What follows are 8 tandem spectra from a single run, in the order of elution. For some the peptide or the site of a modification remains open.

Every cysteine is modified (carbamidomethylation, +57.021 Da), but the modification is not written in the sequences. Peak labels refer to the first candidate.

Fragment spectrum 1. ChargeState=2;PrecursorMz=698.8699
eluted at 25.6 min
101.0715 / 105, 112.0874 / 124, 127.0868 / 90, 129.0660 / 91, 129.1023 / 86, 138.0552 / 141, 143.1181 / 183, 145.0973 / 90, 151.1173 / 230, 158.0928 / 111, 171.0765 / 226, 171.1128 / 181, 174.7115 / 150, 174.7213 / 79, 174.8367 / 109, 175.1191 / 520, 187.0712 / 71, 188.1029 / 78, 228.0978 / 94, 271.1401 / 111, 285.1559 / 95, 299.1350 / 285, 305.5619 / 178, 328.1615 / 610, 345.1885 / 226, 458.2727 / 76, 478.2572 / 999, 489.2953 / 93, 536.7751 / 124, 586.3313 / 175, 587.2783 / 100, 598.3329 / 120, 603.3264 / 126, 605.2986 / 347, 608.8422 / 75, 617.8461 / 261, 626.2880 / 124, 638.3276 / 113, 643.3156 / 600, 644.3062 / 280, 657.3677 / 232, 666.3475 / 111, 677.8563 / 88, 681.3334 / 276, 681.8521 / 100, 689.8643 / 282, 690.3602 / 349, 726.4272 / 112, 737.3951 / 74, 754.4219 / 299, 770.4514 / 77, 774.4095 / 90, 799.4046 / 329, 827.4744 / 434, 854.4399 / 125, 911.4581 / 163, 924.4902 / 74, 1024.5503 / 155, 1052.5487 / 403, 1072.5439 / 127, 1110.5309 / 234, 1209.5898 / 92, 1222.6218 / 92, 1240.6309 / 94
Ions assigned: 175.1191 [y1], 345.1885 [y3], 643.3156 [y6], 799.4046 [y8], 478.2572 [y9²⁺], 171.1128 [b2], 598.3329 [b6], 754.4219 [b8], 924.4902 [b10], 1052.5487 [b11], 1222.6218 [b13], 158.0928 [y1-NH3], 328.1615 [y3-NH3], 626.2880 [y6-NH3], 1110.5309 [y11-NH3], 1209.5898 [y12-NH3], 605.2986 [y12-NH3²⁺], 638.3276 [b7-NH3], 737.3951 [b8-NH3], 143.1181 [a2], 726.4272 [a8], 1024.5503 [a11], 689.8643 [precursor-H2O²⁺], 690.3602 [precursor-NH3²⁺], 171.0765 [int. P[Oxidation]G], 299.1350 [int. P[Oxidation]GQ], 101.0715 [Imm-Q], 112.0874 [Imm-R-NH3]
Possible peptides:
1. GLVGDRGVP[Oxidation]GQP[Oxidation]GR | 75%

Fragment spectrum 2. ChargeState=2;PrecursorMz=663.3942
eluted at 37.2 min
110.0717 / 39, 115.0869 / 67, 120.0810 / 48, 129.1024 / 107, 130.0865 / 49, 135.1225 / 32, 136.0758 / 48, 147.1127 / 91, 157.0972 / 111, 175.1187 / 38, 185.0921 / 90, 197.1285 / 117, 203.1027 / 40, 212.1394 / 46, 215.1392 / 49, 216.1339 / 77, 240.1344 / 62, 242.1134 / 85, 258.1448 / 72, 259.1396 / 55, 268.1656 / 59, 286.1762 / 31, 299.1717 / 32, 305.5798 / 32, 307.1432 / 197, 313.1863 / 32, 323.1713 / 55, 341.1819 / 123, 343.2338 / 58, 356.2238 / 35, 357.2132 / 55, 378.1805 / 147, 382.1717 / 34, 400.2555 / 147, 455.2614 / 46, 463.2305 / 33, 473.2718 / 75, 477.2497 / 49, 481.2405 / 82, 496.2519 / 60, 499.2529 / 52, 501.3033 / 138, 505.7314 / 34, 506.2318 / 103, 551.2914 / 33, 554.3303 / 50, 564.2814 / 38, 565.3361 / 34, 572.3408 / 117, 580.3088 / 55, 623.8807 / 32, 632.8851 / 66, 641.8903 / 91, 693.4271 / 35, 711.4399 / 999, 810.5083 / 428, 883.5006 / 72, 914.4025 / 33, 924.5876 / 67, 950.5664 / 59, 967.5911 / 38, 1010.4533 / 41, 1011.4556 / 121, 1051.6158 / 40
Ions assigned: 147.1127 [y1], 343.2338 [y3], 400.2555 [y4], 501.3033 [y5], 711.4399 [y7], 356.2238 [y7²⁺], 810.5083 [y8], 967.5911 [y9], 157.0972 [b2], 258.1448 [b3], 130.0865 [y1-NH3], 693.4271 [y7-H2O], 950.5664 [y9-NH3], 1051.6158 [y10-NH3], 240.1344 [b3-H2O], 341.1819 [b4-H2O], 499.2529 [b5-NH3], 299.1717 [b6-H2O²⁺], 129.1024 [a2], 185.0921 [int. TT-H2O], 197.1285 [int. VP], 203.1027 [int. TT], 215.1392 [int. LT], 259.1396 [int. TR[Deamidated]], 455.2614 [int. TR[Deamidated]VP], 565.3361 [int. PLTGPV]
Possible peptides:
1. VGTTR[Deamidated]VPLTGPVK | 90%

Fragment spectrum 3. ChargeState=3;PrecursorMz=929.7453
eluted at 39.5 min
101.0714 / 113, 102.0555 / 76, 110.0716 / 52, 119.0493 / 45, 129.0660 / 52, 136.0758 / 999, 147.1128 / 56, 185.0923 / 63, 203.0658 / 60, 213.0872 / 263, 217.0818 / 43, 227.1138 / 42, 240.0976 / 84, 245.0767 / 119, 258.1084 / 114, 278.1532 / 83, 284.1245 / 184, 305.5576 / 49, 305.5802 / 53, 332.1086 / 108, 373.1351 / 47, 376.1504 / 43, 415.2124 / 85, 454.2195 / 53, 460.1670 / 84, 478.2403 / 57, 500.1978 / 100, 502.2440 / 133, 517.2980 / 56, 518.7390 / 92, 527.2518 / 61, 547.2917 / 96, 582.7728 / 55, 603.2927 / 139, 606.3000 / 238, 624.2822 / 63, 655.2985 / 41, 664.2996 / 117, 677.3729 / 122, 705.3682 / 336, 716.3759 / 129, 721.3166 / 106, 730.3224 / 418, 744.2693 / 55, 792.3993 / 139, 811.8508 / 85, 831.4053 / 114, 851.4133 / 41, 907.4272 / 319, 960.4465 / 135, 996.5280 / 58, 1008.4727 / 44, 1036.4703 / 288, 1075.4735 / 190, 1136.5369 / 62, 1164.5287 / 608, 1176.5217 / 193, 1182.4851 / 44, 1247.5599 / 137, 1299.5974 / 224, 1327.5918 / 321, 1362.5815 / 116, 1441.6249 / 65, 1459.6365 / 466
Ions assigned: 147.1128 [y1], 278.1532 [y2], 415.2124 [y3], 502.2440 [y4], 603.2927 [y5], 716.3759 [y6], 831.4053 [y7], 960.4465 [y8], 1075.4735 [y9], 1176.5217 [y10], 1247.5599 [y11], 624.2822 [y11²⁺], 1362.5815 [y12], 1459.6365 [y13], 730.3224 [y13²⁺], 811.8508 [y14²⁺], 478.2403 [b4], 606.3000 [b5], 705.3682 [b6], 792.3993 [b7], 907.4272 [b8], 454.2195 [b8²⁺], 1036.4703 [b9], 518.7390 [b9²⁺], 1164.5287 [b10], 582.7728 [b10²⁺], 1327.5918 [b11], 664.2996 [b11²⁺], 1441.6249 [y13-H2O], 721.3166 [y13-H2O²⁺], 227.1138 [b2-NH3], 655.2985 [b11-H2O²⁺], 677.3729 [a6], 1008.4727 [a9], 1136.5369 [a10], 1299.5974 [a11], 185.0923 [int. PD-CO], 203.0658 [int. SD], 213.0872 [int. PD], 217.0818 [int. TD], 240.0976 [int. EQ-H2O], 245.0767 [int. DE], 258.1084 [int. EQ], 284.1245 [int. PDA], 332.1086 [int. SDE], 373.1351 [int. DEQ], 376.1504 [int. YPD], 460.1670 [int. SDEQ], 500.1978 [int. PDATD], 101.0714 [Imm-Q], 102.0555 [Imm-E], 110.0716 [Imm-H], 136.0758 [Imm-Y]
Possible peptides:
1. SRSFQVSDEQYPDATDEDLTSHMK with an M+1 precursor | 99%

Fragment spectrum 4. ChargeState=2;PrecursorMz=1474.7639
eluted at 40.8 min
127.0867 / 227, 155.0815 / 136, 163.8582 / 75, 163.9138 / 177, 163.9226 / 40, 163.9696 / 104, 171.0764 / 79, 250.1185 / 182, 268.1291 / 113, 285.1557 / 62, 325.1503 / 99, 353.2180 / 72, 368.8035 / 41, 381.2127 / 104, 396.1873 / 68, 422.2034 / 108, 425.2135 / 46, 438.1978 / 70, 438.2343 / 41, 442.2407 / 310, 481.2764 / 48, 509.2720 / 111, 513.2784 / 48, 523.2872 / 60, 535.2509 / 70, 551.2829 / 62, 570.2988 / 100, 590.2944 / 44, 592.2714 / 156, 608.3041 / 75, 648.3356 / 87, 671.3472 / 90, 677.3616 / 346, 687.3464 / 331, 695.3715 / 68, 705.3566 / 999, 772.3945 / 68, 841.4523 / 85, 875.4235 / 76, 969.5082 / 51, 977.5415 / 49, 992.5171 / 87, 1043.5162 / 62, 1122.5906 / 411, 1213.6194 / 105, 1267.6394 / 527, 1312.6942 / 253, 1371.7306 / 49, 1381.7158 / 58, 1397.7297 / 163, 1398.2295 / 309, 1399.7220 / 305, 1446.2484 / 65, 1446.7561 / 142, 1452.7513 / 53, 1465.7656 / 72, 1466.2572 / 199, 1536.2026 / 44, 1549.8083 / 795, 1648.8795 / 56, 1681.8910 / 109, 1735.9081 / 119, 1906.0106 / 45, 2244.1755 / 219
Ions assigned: 442.2407 [y4], 513.2784 [y5], 570.2988 [y6], 671.3472 [y7], 841.4523 [y9], 969.5082 [y10], 1267.6394 [y13], 1452.7513 [y15], 1549.8083 [y16], 1648.8795 [y17], 1735.9081 [y18], 1906.0106 [y20], 2244.1755 [y24], 1122.5906 [y24²⁺], 1312.6942 [y28²⁺], 1397.7297 [y30²⁺], 1446.2484 [y31²⁺], 155.0815 [b2], 268.1291 [b3], 325.1503 [b4], 422.2034 [b5], 535.2509 [b6], 592.2714 [b7], 705.3566 [b8], 875.4235 [b10], 1043.5162 [b12], 1213.6194 [b14], 1399.7220 [b16], 1681.8910 [b19], 425.2135 [y4-NH3], 250.1185 [b3-H2O], 687.3464 [b8-H2O], 1381.7158 [b16-H2O], 127.0867 [a2], 677.3616 [a8], 1371.7306 [a16], 1465.7656 [precursor-H2O²⁺], 1466.2572 [precursor-NH3²⁺], 171.0764 [int. P[Oxidation]G], 381.2127 [int. PP[Oxidation]GI], 396.1873 [int. P[Oxidation]GPAG], 438.1978 [int. P[Oxidation]GPP[Oxidation]G], 509.2720 [int. P[Oxidation]GPAGI], 551.2829 [int. P[Oxidation]GPP[Oxidation]GI], 1398.2295 [y30²⁺ iso1], 1446.7561 [y31²⁺ iso1]
Possible peptides:
1. GPP[Oxidation]GPP[Oxidation]GIP[Oxidation]GPAGISVPGKP[Oxidation]GQQGLTGAP[Oxidation]GPR | 65%

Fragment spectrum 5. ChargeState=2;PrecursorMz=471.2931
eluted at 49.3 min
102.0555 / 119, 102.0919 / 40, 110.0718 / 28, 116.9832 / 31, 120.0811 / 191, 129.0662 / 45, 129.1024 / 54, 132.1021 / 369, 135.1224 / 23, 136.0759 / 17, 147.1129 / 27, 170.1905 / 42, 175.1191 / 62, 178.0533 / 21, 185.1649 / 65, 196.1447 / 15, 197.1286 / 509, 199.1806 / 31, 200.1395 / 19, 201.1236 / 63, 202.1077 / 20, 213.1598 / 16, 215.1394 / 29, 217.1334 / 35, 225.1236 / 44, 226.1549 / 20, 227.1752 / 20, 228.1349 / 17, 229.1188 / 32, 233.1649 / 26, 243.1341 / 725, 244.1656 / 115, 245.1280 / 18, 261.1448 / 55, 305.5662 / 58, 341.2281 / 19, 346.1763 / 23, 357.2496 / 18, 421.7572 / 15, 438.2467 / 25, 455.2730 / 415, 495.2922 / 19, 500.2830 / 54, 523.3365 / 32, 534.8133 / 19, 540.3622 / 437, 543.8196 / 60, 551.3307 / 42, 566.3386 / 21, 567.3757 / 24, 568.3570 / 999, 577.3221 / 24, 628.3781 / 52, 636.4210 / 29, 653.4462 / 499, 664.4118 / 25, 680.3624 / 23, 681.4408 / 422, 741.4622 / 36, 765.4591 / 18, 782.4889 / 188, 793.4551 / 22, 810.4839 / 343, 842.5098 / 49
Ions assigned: 132.1021 [y1], 261.1448 [y2], 341.2281 [b3], 455.2730 [b4], 568.3570 [b5], 681.4408 [b6], 810.4839 [b7], 243.1341 [y2-H2O], 438.2467 [b4-NH3], 551.3307 [b5-NH3], 664.4118 [b6-NH3], 793.4551 [b7-NH3], 540.3622 [a5], 653.4462 [a6], 782.4889 [a7], 199.1806 [int. LI-CO], 200.1395 [int. NL-CO], 227.1752 [int. LI], 228.1349 [int. NL], 102.0555 [Imm-E]
Possible peptides:
1. RLANLIEI | 98%

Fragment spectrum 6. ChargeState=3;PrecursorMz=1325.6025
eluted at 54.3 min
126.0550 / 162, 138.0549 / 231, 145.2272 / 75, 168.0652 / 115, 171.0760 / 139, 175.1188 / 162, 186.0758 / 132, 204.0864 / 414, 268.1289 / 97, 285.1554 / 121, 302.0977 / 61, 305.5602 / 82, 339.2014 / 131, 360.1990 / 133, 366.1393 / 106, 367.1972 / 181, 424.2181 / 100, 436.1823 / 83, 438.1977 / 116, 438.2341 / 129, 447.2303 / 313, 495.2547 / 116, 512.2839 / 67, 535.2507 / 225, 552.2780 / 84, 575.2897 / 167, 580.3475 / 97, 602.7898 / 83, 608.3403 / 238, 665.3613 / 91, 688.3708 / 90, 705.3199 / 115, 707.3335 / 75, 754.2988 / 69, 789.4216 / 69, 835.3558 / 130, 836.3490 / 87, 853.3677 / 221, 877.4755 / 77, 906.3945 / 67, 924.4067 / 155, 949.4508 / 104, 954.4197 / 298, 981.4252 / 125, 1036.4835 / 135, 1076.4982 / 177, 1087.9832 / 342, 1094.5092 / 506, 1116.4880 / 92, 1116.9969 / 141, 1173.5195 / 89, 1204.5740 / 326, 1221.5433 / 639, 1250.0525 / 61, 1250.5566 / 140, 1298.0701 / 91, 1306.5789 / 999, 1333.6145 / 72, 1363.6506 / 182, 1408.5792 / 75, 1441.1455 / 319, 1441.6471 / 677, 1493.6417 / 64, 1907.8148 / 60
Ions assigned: 175.1188 [y1], 360.1990 [y3], 447.2303 [y4], 575.2897 [y5], 688.3708 [y6], 789.4216 [y7], 949.4508 [y8], 1036.4835 [y9], 1204.5740 [y11], 602.7898 [y11²⁺], 1333.6145 [y12], 1493.6417 [y13], 954.4197 [y17²⁺], 1087.9832 [y20²⁺], 1116.4880 [y21²⁺], 1221.5433 [y23²⁺], 1250.0525 [y24²⁺], 1306.5789 [y25²⁺], 1441.1455 [y28²⁺], 302.0977 [b3], 754.2988 [b8], 853.3677 [b9], 924.4067 [b10], 981.4252 [b11], 1094.5092 [b12], 1363.6506 [b15], 1298.0701 [y25-NH3²⁺], 835.3558 [b9-H2O], 836.3490 [b9-NH3], 906.3945 [b10-H2O], 1076.4982 [b12-H2O], 171.0760 [int. P[Oxidation]G], 268.1289 [int. GPP[Oxidation]], 285.1554 [int. GVAG], 367.1972 [int. PP[Oxidation]GV], 438.1977 [int. P[Oxidation]GPP[Oxidation]G], 438.2341 [int. PP[Oxidation]GVA], 495.2547 [int. PP[Oxidation]GVAG], 535.2507 [int. P[Oxidation]GPP[Oxidation]GP], 1116.9969 [y21²⁺ iso1], 1250.5566 [y24²⁺ iso1], 1441.6471 [y28²⁺ iso1]
Possible peptides:
1. DGEQGPP[Oxidation]GVAGIP[Oxidation]GVP[Oxidation]GPP[Oxidation]GPP[Oxidation]GPP[Oxidation]GFCEPASCTLQSGQR | 70%

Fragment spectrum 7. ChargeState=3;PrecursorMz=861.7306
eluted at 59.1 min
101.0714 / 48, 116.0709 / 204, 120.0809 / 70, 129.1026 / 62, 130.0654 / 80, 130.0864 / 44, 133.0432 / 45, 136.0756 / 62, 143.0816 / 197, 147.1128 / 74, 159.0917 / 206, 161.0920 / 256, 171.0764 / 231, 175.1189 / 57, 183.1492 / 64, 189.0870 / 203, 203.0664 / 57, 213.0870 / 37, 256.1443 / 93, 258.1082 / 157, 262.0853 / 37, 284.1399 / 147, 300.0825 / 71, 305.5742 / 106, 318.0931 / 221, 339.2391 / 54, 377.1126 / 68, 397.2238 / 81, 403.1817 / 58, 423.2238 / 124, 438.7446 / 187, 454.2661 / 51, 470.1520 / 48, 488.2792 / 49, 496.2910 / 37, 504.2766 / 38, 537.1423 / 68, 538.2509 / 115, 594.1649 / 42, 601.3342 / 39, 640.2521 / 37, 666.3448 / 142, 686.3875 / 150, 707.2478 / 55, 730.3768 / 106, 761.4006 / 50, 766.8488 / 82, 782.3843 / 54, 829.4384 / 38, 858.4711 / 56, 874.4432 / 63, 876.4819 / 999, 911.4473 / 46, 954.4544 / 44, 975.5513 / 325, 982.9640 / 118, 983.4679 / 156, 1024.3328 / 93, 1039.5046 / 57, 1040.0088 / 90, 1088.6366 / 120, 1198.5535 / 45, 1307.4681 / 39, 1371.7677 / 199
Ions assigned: 147.1128 [y1], 423.2238 [y3], 538.2509 [y4], 666.3448 [y5], 876.4819 [y7], 438.7446 [y7²⁺], 975.5513 [y8], 488.2792 [y8²⁺], 1088.6366 [y9], 1371.7677 [y11], 686.3875 [y11²⁺], 874.4432 [y14²⁺], 954.4544 [y15²⁺], 982.9640 [y16²⁺], 1039.5046 [y17²⁺], 189.0870 [b2], 129.1026 [y1-H2O], 130.0864 [y1-NH3], 858.4711 [y7-H2O], 171.0764 [b2-H2O], 258.1082 [b3-H2O], 161.0920 [a2], 203.0664 [int. SN[Deamidated]], 213.0870 [int. DP], 256.1443 [int. PW-CO], 262.0853 [int. CT], 284.1399 [int. PW], 300.0825 [int. SN[Deamidated]D-H2O], 318.0931 [int. SN[Deamidated]D], 339.2391 [int. PIK], 377.1126 [int. TCD], 397.2238 [int. PWI], 454.2661 [int. PIKD], 496.2910 [int. PWIV], 537.1423 [int. CTCD], 601.3342 [int. PIKDF], 730.3768 [int. PIKDFE], 120.0809 [Imm-F], 133.0432 [Imm-C(cam)], 159.0917 [Imm-W], 983.4679 [y16²⁺ iso1], 1040.0088 [y17²⁺ iso1]
Possible peptides:
1. STSN[Deamidated]DLGCTCDPWIVPIKDFEK | 90%
2. STSNDLGCTCDPWIVPIKDFEK with an M+1 precursor | 5%

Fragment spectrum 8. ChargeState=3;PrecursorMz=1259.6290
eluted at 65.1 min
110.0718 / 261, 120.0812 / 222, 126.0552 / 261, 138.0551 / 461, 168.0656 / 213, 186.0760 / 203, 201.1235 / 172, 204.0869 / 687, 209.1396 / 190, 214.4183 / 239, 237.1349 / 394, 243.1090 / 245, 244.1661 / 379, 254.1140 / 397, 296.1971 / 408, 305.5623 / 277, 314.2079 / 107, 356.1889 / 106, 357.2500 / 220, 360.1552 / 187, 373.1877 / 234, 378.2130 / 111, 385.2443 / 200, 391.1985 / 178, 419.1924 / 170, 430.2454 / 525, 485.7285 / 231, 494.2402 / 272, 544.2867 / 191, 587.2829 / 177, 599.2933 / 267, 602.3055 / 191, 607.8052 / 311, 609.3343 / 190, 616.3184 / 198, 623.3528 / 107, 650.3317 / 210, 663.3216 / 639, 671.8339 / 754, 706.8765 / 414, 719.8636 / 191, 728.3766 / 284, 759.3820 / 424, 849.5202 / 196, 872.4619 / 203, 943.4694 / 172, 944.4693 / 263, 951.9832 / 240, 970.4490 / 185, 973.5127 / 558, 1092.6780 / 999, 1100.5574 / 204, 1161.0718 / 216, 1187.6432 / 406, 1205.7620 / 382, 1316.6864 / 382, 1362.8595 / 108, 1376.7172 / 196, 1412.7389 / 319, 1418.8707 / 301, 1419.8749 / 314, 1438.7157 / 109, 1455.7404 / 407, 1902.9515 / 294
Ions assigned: 430.2454 [y3], 544.2867 [y4], 759.3820 [y6], 872.4619 [y7], 973.5127 [y8], 1187.6432 [y10], 1316.6864 [y11], 1902.9515 [y16], 951.9832 [y16²⁺], 1161.0718 [y20²⁺], 237.1349 [b2], 602.3055 [b5], 494.2402 [b8²⁺], 1100.5574 [b9], 607.8052 [b10²⁺], 671.8339 [b11²⁺], 1455.7404 [b12], 728.3766 [b12²⁺], 650.3317 [y11-NH3²⁺], 1412.7389 [y12-NH3], 706.8765 [y12-NH3²⁺], 943.4694 [y16-NH3²⁺], 970.4490 [b8-NH3], 485.7285 [b8-NH3²⁺], 599.2933 [b10-NH3²⁺], 663.3216 [b11-NH3²⁺], 1438.7157 [b12-NH3], 719.8636 [b12-NH3²⁺], 209.1396 [a2], 243.1090 [int. NQ], 360.1552 [int. PFD], 419.1924 [int. PSSF], 587.2829 [int. PFDNL], 110.0718 [Imm-H], 120.0812 [Imm-F]
Possible peptides:
1. HVHLDN[Deamidated]NRLNQLPSSFPFDNLETLTLTNNPWK with an M+1 precursor | 55%
2. HVHLDNN[Deamidated]RLNQLPSSFPFDNLETLTLTNNPWK with an M+1 precursor | 30%

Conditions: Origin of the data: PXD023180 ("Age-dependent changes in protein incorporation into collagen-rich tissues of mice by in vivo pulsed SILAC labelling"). The sample material stems from Mus musculus. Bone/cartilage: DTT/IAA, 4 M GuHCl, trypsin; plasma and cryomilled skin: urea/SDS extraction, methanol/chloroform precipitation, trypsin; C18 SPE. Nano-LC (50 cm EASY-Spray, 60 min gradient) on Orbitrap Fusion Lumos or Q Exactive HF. Recorded for this sample: treatment: pulsed SILAC heavy lysine diet. enzyme=trypsin. Which fragmentation method? HCD.